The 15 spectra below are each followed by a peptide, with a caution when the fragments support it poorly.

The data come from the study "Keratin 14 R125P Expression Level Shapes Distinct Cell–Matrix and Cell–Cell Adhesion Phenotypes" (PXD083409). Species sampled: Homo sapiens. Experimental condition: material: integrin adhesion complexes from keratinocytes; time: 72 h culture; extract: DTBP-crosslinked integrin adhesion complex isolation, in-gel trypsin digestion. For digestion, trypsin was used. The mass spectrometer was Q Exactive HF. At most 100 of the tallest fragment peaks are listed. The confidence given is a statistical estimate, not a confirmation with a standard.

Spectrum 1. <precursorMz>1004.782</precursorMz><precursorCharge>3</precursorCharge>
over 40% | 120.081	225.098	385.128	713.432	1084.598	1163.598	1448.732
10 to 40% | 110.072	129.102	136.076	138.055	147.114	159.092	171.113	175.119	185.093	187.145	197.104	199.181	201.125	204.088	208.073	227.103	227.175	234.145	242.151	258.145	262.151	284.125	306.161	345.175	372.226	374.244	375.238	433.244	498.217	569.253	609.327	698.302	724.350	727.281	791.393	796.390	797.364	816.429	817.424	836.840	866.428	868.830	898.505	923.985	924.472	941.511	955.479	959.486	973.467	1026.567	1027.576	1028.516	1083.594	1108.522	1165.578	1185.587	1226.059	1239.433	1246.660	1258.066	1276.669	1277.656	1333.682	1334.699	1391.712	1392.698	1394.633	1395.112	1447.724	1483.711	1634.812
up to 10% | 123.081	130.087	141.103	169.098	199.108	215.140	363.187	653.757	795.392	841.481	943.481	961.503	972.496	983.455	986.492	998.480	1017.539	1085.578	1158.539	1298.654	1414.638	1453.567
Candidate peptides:
1. SHC[Carbamidomethyl]IAEVENDEM[Oxidation]PADLPSLAADFVESK plus a sodium ion in place of a proton (+21.982 Da), site not determined (90%)
Fragment annotation:
110.07 → immonium H
120.08 → immonium F
129.10 → y1-H2O
130.09 → y1-NH3
147.11 → y1
197.10 → a2
225.10 → b2
234.15 → y2
284.13 → internal PAD
345.18 → y3-H2O
363.19 → y3
385.13 → b3
498.22 → b4
569.25 → b5
609.33 → y5
653.76 → b11(2+)
698.30 → b6
724.35 → y6
727.28 → b12(2+)
795.39 → y7
797.36 → b7
866.43 → y8
868.83 → b15(2+)
961.50 → y9-H2O
983.46 → prec-CH4SO(3+)
1163.60 → y11
1226.06 → y23-CH4SO(2+)
1258.07 → y23(2+)
1276.67 → y12
1391.71 → y13
1394.63 → y25(2+)

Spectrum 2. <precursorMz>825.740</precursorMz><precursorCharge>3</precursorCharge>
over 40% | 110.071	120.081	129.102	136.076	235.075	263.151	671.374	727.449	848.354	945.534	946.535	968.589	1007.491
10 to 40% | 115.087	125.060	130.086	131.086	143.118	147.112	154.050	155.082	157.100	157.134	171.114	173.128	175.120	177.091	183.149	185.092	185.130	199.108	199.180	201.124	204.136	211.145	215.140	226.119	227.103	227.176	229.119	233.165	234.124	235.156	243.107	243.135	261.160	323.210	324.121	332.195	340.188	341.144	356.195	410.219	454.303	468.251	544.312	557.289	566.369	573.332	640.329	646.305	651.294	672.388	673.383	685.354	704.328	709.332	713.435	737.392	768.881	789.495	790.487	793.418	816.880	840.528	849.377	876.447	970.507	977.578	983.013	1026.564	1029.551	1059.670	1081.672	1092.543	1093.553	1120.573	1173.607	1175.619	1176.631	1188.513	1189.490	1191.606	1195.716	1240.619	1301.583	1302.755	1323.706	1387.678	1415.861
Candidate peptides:
1. HVM[Oxidation]VYSDPQDLFNQIPELQGK via the M+1 peak (85%)
2. another sequence or form (15%)
Fragment annotation:
110.07 → immonium H
120.08 → immonium F
129.10 → y1-H2O
130.09 → y1-NH3
136.08 → immonium Y
147.11 → y1
204.14 → y2
332.20 → y3
340.19 → internal IPE
341.14 → internal DPQ
356.20 → internal NQI
557.29 → y5-NH3
646.31 → b5
651.29 → b11(2+)
671.37 → y6
848.35 → b7
1026.56 → y9
1173.61 → y10
1188.51 → b10
1301.58 → b11

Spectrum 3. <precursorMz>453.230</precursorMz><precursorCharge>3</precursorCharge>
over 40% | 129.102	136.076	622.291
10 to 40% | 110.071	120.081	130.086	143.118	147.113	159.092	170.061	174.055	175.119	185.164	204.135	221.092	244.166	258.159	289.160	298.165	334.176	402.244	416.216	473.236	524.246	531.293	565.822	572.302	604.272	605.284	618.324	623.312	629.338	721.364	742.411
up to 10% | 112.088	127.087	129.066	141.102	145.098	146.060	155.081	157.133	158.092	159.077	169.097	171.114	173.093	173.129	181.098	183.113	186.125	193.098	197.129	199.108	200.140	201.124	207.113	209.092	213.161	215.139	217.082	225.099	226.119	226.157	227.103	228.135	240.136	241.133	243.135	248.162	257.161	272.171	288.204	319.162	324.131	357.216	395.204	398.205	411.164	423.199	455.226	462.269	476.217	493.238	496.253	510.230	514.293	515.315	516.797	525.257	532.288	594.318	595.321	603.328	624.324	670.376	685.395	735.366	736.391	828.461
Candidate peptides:
1. ISHGEVLEW[Dioxidation]QK (90%)
Fragment annotation:
110.07 → immonium H
129.10 → y1-H2O
130.09 → y1-NH3
147.11 → y1
159.09 → immonium W
173.13 → a2
183.11 → b2-H2O
201.12 → b2
257.16 → y2-H2O
324.13 → internal HGE
395.20 → b4
411.16 → internal SHGE
423.20 → internal HGEV
473.24 → y7-H2O(2+)
476.22 → y3-NH3
493.24 → y3
496.25 → a5
524.25 → b5
595.32 → a6
604.27 → y4-H2O
622.29 → y4
623.31 → b6
735.37 → y5
736.39 → b7

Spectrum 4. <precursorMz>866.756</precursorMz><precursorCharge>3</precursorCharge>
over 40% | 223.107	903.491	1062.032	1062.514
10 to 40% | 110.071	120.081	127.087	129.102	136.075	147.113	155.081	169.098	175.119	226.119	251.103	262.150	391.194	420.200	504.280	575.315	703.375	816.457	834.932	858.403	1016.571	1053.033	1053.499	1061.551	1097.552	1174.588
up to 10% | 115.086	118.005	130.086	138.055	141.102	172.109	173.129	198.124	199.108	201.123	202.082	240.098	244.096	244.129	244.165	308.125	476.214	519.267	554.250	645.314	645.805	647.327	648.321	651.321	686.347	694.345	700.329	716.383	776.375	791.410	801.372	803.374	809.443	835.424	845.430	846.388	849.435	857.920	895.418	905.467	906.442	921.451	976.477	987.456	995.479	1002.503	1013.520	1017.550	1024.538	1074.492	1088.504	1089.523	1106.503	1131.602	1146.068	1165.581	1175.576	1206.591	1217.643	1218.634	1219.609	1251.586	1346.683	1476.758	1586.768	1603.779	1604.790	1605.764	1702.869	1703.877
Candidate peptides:
1. SYGPAPGAGHVQEESN[Deamidated]LSLQALESR (95%)
Fragment annotation:
110.07 → immonium H
127.09 → internal GP-CO
136.08 → immonium Y
141.10 → internal PA-CO
155.08 → internal GP
169.10 → internal PA
173.13 → internal LS-CO
175.12 → y1
201.12 → internal LS
223.11 → a2
226.12 → internal GPA
244.13 → y4-NH3(2+)
251.10 → b2
262.15 → y2
308.13 → b3
391.19 → y3
420.20 → internal PGAGH
476.21 → b5
504.28 → y4
519.27 → internal PGAGHV
575.32 → y5
686.35 → y6-NH3
703.38 → y6
816.46 → y7
895.42 → b10
903.49 → y8
976.48 → b11-H2O
1016.57 → y9
1053.03 → y20-H2O(2+)
1053.50 → y20-NH3(2+)
1062.03 → y20(2+)
1097.55 → y21(2+)
1131.60 → y10
1146.07 → y22(2+)
1165.58 → y23-H2O(2+)
1174.59 → y23(2+)
1218.63 → y11
1251.59 → b13
1586.77 → y14-H2O
1604.79 → y14

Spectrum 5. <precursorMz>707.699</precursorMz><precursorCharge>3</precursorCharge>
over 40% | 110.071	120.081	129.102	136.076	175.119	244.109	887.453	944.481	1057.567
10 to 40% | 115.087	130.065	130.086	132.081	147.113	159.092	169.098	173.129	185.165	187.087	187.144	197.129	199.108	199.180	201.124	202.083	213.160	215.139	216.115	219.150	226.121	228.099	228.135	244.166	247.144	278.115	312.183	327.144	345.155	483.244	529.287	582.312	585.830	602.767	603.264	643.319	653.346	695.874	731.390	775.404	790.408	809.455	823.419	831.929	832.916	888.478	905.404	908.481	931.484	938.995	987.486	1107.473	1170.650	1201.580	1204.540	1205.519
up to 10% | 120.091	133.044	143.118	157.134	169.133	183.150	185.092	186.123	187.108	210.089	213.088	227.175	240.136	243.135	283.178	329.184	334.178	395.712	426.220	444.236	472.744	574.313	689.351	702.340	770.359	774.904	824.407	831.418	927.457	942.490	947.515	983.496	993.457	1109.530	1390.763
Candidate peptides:
1. GWTLNSAGYLLGPHAVGNHR via the M+1 peak (99%)
Fragment annotation:
110.07 → immonium H
136.08 → immonium Y
159.09 → immonium W
175.12 → y1
187.14 → internal TL-CO
197.13 → internal TL-H2O
199.18 → internal LL-CO
202.08 → internal NS
215.14 → internal TL
216.12 → a2
227.18 → internal LL
228.14 → internal LN
244.11 → b2
312.18 → y2
327.14 → b3-H2O
329.18 → internal TLN
334.18 → internal GYL
345.16 → b3
395.71 → y7(2+)
426.22 → y3
444.24 → y8(2+)
472.74 → y9(2+)
483.24 → y4
529.29 → y10(2+)
582.31 → y5
585.83 → y11(2+)
653.35 → y6
695.87 → y13(2+)
731.39 → y14(2+)
770.36 → b8-NH3
774.90 → y15(2+)
775.40 → y15(2+) isotope
790.41 → y7
823.42 → y16-NH3(2+)
831.93 → y16(2+)
887.45 → y8
888.48 → y17(2+)
927.46 → y9-NH3
939.00 → y18(2+)
944.48 → y9
1057.57 → y10
1170.65 → y11

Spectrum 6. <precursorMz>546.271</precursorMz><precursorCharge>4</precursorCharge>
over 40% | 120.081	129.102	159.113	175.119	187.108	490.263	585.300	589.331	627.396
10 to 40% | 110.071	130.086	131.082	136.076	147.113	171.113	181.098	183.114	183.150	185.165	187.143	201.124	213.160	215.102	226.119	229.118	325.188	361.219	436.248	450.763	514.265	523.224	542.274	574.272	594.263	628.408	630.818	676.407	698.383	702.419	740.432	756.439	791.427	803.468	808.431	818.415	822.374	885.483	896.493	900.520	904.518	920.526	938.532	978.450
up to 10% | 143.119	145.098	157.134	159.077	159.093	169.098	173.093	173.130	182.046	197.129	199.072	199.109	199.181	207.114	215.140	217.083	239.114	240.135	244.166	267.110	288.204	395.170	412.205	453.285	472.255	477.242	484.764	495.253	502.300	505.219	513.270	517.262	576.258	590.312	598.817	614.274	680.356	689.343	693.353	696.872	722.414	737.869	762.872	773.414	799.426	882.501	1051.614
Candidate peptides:
1. EHQQALDVLDM[Oxidation]EEPINKR via the M+1 peak (99%)
Fragment annotation:
110.07 → immonium H
175.12 → y1
239.11 → a2
267.11 → b2
395.17 → b3
505.22 → b4-H2O
523.22 → b4
542.27 → y9-CH4SO(2+)
574.27 → y9(2+)
576.26 → b5-H2O
594.26 → b5
598.82 → y10-CH4SO(2+)
627.40 → y5
630.82 → y10(2+)
680.36 → y11(2+)
689.34 → b6-H2O
737.87 → y12(2+)
756.44 → y6
822.37 → b7
885.48 → y7

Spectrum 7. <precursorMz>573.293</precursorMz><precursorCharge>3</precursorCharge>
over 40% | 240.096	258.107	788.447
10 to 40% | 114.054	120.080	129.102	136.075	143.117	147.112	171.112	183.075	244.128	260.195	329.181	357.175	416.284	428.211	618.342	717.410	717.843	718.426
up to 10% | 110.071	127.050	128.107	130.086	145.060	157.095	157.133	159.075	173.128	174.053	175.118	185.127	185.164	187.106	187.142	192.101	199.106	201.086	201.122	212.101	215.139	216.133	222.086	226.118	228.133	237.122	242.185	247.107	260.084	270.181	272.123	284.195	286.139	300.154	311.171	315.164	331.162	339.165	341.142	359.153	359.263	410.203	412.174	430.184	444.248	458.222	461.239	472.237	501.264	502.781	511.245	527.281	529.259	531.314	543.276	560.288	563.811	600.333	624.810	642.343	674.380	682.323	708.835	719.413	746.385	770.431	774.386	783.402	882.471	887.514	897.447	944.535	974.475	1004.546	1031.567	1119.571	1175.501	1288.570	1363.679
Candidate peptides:
1. GILADEDSSRPVW[Dioxidation]LK (90%)
Fragment annotation:
129.10 → y1-H2O
130.09 → y1-NH3
143.12 → a2
147.11 → y1
171.11 → b2
242.19 → y2-H2O
260.20 → y2
284.20 → b3
329.18 → y5-NH3(2+)
461.24 → y3-NH3
502.78 → y8(2+)
560.29 → y9(2+)
624.81 → y10(2+)
674.38 → y5
682.32 → y11(2+)
708.84 → y12-H2O(2+)
717.84 → y12(2+)
774.39 → y13(2+)
1004.55 → y8
1119.57 → y9

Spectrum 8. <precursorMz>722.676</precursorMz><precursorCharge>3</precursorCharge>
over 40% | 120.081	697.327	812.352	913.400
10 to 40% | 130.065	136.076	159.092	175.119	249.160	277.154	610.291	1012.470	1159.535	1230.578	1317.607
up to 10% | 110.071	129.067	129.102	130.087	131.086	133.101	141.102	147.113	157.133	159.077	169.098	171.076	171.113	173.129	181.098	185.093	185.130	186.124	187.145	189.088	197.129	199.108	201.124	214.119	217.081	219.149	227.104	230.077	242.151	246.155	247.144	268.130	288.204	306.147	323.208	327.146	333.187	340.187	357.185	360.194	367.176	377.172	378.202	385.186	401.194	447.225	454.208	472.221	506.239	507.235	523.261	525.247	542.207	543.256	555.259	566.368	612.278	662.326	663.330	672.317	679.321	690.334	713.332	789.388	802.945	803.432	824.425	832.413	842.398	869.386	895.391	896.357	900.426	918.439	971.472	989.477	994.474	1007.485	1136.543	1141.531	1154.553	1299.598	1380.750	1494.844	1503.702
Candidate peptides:
1. IYTSPTWSAFVTDSSW[Trp->Kynurenin]SAR (90%)
Fragment annotation:
120.08 → immonium F
136.08 → immonium Y
159.08 → internal SA
159.09 → immonium W
171.08 → internal TS-H2O
171.11 → internal PT-CO
173.13 → internal VT-CO
175.12 → y1
181.10 → internal PT-H2O
185.09 → internal SP
189.09 → internal TS
199.11 → internal PT
201.12 → internal VT
217.08 → internal TD
219.15 → internal FV-CO
246.16 → y2
247.14 → internal FV
249.16 → a2
277.15 → b2
306.15 → internal SAF
333.19 → y3
360.19 → b3-H2O
367.18 → internal PTW-H2O
378.20 → b3
385.19 → internal PTW
447.23 → b4-H2O
472.22 → internal SPTW
506.24 → y4-NH3
523.26 → y4
543.26 → internal PTWSA
610.29 → y5
663.33 → b6
679.32 → y6-H2O
697.33 → y6
812.35 → y7
842.40 → y15-H2O(2+)
895.39 → y8-H2O
913.40 → y8
918.44 → b8-H2O
989.48 → b9-H2O
1007.49 → b9
1012.47 → y9
1136.54 → b10-H2O
1141.53 → y10-H2O
1154.55 → b10
1159.54 → y10
1230.58 → y11
1299.60 → y12-H2O
1317.61 → y12
1503.70 → y13

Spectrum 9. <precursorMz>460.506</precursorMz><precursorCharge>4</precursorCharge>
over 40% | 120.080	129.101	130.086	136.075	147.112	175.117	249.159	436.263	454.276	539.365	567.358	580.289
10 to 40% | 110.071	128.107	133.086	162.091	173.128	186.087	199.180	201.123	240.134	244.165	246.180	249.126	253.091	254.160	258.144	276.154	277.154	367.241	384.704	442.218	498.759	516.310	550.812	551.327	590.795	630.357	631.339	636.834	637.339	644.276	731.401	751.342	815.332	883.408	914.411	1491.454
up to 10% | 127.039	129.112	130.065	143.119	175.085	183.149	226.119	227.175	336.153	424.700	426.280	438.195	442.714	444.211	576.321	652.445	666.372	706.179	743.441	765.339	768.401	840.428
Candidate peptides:
1. RPLSLLYLDHN[Deamidated]GNVVK (95%)
Fragment annotation:
110.07 → immonium H
129.10 → y1-H2O
129.11 → a1
130.09 → y1-NH3
136.08 → immonium Y
147.11 → y1
173.13 → y3(2+)
199.18 → internal LL-CO
201.12 → internal LS
227.18 → internal LL
246.18 → y2
249.16 → internal LY-CO
253.09 → internal DH
254.16 → b2
277.15 → internal LY
367.24 → b3
384.70 → y7(2+)
426.28 → a4
436.26 → b4-H2O
442.22 → y8(2+)
454.28 → b4
498.76 → y9(2+)
516.31 → y5
539.37 → a5
567.36 → b5
580.29 → y10(2+)
631.34 → y6
636.83 → y11(2+)
637.34 → y11(2+) isotope
768.40 → y7

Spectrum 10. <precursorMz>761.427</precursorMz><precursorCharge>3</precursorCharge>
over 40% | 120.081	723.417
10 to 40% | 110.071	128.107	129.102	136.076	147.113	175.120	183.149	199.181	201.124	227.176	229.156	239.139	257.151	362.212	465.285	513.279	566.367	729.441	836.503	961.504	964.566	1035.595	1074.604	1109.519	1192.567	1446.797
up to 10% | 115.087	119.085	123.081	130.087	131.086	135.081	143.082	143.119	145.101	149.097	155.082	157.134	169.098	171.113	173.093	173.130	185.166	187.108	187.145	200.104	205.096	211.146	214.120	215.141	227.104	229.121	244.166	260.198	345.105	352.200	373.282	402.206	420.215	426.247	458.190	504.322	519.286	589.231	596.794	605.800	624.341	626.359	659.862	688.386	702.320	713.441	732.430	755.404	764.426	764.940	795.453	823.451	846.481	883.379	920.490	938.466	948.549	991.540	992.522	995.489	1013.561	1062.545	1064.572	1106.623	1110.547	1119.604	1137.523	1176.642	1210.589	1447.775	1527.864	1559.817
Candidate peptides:
1. [Acetyl]-ITYVVHPGPGLAAGALPLSGPPR (80%)
2. another sequence or form (20%)
Fragment annotation:
110.07 → immonium H
128.11 → a1
136.08 → immonium Y
175.12 → y1
200.10 → internal AAG
229.16 → a2
239.14 → b2-H2O
257.15 → b2
352.20 → y3-NH3
362.21 → y7(2+)
402.21 → b3-H2O
420.22 → b3
426.25 → y4
513.28 → y5
519.29 → b4
624.34 → b12(2+)
626.36 → y6
659.86 → b13(2+)
723.42 → y7
755.40 → b6
764.43 → y17(2+)
836.50 → y8
964.57 → y10
1013.56 → y21(2+)
1035.60 → y11
1106.62 → y12
1176.64 → b11
1446.80 → b15
1527.86 → y17

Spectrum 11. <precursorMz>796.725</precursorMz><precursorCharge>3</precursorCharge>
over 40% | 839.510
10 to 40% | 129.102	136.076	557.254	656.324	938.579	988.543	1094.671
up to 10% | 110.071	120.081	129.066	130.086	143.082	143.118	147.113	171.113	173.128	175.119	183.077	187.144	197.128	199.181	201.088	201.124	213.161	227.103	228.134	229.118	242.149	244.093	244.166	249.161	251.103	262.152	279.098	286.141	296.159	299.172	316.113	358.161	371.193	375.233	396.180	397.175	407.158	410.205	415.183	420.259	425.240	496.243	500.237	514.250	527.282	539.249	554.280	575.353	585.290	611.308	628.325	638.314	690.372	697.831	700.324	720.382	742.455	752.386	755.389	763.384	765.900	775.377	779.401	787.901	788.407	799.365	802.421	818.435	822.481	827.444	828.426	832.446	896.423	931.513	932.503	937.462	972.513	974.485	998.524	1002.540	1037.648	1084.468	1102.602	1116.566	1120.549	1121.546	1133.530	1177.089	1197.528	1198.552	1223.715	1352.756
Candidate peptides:
1. YDQYKTPM[Oxidation]ENIGLQDSLLSR via the M+1 peak (95%)
Fragment annotation:
136.08 → immonium Y
175.12 → y1
251.10 → a2
262.15 → y2
279.10 → b2
375.23 → y3
407.16 → b3
575.35 → y5
690.37 → y6
700.32 → b11(2+)
799.37 → b6
818.44 → y7
896.42 → b7
931.51 → y8
988.54 → y9

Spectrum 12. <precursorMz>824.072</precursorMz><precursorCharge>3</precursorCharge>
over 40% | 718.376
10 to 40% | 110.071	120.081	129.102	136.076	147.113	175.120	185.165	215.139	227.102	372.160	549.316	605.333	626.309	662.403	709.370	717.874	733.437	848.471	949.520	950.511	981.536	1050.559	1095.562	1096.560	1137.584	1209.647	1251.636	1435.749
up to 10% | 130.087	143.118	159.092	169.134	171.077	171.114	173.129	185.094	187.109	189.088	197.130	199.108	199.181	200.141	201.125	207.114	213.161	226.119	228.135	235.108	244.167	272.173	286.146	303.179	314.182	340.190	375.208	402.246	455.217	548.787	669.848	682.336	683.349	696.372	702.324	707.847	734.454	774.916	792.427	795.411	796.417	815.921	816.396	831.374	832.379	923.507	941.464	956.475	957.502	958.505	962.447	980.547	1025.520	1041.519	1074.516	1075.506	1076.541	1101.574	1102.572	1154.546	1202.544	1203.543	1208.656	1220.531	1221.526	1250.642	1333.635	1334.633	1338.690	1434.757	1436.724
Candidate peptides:
1. ELM[Oxidation]GPW[Trp->Kynurenin]NKDEISTTDAIFVQR (70%)
2. another sequence or form (30%)
Fragment annotation:
120.08 → immonium F
159.09 → immonium W
175.12 → y1
215.14 → a2
286.15 → y2-NH3
303.18 → y2
372.16 → b3-H2O
402.25 → y3
549.32 → y4
662.40 → y5
702.32 → b12-NH3(2+)
733.44 → y6
848.47 → y7
949.52 → y8
1050.56 → y9
1075.51 → b19-H2O(2+)
1137.58 → y10
1220.53 → b10
1221.53 → b10 isotope
1333.64 → b11
1334.63 → b11 isotope

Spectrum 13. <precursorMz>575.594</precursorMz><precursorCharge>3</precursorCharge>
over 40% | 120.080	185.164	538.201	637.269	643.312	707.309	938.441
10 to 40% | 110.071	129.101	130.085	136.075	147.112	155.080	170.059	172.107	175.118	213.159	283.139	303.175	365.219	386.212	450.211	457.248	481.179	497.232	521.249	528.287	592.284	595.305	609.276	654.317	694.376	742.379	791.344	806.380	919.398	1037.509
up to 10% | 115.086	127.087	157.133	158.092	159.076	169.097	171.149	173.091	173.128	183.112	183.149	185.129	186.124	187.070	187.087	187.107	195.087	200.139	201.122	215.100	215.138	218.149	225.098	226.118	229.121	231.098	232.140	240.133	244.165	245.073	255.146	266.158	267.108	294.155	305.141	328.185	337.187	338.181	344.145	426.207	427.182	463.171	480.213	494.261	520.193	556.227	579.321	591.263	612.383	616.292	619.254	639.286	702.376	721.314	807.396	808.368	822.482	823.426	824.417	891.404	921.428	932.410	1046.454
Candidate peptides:
1. [Acetyl]-DWHGVPGQVDAAM[Oxidation]AGR (85%)
2. another sequence or form (15%)
Fragment annotation:
110.07 → immonium H
158.09 → y1-NH3
175.12 → y1
232.14 → y2
283.14 → internal PGQ
294.16 → internal HGV
303.18 → y3
386.21 → y4-CH4SO
450.21 → y4
457.25 → y5-CH4SO
463.17 → b3-H2O
481.18 → b3
497.23 → internal PGQVD
520.19 → b4-H2O
521.25 → y5
528.29 → y6-CH4SO
538.20 → b4
592.28 → y6
609.28 → a5
619.25 → b5-H2O
637.27 → b5
643.31 → y7-CH4SO
707.31 → y7
742.38 → y8-CH4SO
791.34 → b7
806.38 → y8
891.40 → a8
919.40 → b8

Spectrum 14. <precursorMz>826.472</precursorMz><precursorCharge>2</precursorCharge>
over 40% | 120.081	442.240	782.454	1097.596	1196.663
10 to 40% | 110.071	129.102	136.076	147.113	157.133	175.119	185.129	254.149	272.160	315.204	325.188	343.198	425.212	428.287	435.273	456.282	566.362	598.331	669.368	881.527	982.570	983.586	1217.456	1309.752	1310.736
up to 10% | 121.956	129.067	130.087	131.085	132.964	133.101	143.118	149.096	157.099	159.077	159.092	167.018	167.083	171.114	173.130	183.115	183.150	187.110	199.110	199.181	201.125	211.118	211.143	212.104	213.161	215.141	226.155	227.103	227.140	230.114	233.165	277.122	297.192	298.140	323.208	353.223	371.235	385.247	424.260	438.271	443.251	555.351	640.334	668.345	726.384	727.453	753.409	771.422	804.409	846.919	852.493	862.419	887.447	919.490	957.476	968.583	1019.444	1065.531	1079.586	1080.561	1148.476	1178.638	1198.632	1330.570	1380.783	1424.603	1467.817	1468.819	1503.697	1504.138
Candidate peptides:
1. LASAIVDTVLAGVP[Oxidation]GPR (70%)
2. another sequence or form (30%)
Fragment annotation:
129.07 → internal AG
129.10 → internal GV-CO
157.10 → internal GV
157.13 → a2
159.08 → internal AS
173.13 → internal TV-CO
175.12 → y1
183.12 → internal TV-H2O
185.13 → b2
201.13 → internal TV
212.10 → internal ASA-H2O
213.16 → internal IV
230.11 → internal ASA
254.15 → b3-H2O
272.16 → b3
315.20 → a4
325.19 → b4-H2O
343.20 → b4
385.25 → internal TVLA
425.21 → y4-NH3
428.29 → a5
438.27 → b5-H2O
442.24 → y4
456.28 → b5
555.35 → b6
598.33 → y6
669.37 → y7
753.41 → b8-H2O
771.42 → b8
782.45 → y8
881.53 → y9
982.57 → y10
983.59 → b10
1079.59 → y11-H2O
1080.56 → y11-NH3
1097.60 → y11
1196.66 → y12
1309.75 → y13
1380.78 → b15
1467.82 → y15
1468.82 → y15 isotope

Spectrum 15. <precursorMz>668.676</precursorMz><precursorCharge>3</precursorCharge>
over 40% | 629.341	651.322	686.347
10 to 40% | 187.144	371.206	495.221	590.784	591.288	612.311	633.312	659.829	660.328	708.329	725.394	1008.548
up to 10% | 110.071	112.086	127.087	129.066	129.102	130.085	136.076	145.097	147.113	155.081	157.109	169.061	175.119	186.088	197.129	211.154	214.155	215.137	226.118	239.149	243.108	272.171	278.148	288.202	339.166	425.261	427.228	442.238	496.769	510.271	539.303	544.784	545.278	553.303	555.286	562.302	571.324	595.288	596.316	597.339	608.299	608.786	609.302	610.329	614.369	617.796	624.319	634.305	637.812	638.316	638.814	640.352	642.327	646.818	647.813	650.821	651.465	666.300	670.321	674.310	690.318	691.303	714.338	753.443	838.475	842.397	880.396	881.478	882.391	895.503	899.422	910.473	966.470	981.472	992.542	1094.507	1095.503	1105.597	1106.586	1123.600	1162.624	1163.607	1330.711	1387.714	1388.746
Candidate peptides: unidentified